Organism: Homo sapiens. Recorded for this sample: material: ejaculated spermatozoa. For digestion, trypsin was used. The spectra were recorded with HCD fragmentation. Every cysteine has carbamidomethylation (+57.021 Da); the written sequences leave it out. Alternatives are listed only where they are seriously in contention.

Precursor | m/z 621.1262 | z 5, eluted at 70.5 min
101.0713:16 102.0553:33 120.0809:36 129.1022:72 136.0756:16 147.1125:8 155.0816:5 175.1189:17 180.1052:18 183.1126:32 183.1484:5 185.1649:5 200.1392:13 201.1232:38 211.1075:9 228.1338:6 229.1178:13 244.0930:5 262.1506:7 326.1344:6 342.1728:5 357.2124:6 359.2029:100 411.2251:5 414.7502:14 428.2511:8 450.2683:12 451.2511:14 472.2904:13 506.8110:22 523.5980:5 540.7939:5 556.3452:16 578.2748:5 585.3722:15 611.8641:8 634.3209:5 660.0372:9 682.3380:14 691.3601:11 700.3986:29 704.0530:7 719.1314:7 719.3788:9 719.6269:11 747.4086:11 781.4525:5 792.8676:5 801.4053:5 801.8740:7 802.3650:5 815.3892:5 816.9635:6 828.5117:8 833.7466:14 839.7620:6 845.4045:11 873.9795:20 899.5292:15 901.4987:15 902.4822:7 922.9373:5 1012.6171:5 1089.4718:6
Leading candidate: EVDLKDYEDQQKQLEQ[+0.9840]VIAKDLLPSR (prob. 30%); else EVDLKDYEDQQKQ[+0.9840]LEQVIAKDLLPSR (prob. 25%); else EVDLKDYEDQQ[+0.9840]KQLEQVIAKDLLPSR (prob. 20%); else EVDLKDYEDQ[+0.9840]QKQLEQVIAKDLLPSR (prob. 20%)
Protein match: Fibrinogen alpha chain (FGA, P02671)
Location: 191-216
Taxon: Homo sapiens
Fragment ions (first sequence):
| m/z | ion |
|---|---|
| 175.1189 | y1 |
| 262.1506 | y2 |
| 359.2029 | y3 |
| 180.1052 | y3^2 |
| 472.2904 | y4 |
| 585.3722 | y5 |
| 700.3986 | y6 |
| 414.7502 | y7^2 |
| 899.5292 | y8 |
| 450.2683 | y8^2 |
| 1012.6171 | y9 |
| 506.8110 | y9^2 |
| 556.3452 | y10^2 |
| 704.0530 | y18^3 |
| 229.1178 | b2 |
| 801.4053 | b20^3 |
| 342.1728 | y3-17 |
| 228.1338 | y4-17^2 |
| 611.8641 | y11-18^2 |
| 211.1075 | b2-18 |
| 326.1344 | b3-18 |
| 682.3380 | b6-18 |
| 845.4045 | b7-18 |
| 1089.4718 | b9-18 |
| 801.8740 | b13-17^2 |
| 922.9373 | b15-17^2 |
| 102.0553 | a1 |
| 201.1232 | a2 |
| 200.1392 | internal AK |
| 244.0930 | internal DQ |
| 357.2124 | internal DLK |
| 428.2511 | internal IAKD |
| 101.0713 | Imm-Q |
| 136.0756 | Imm-Y |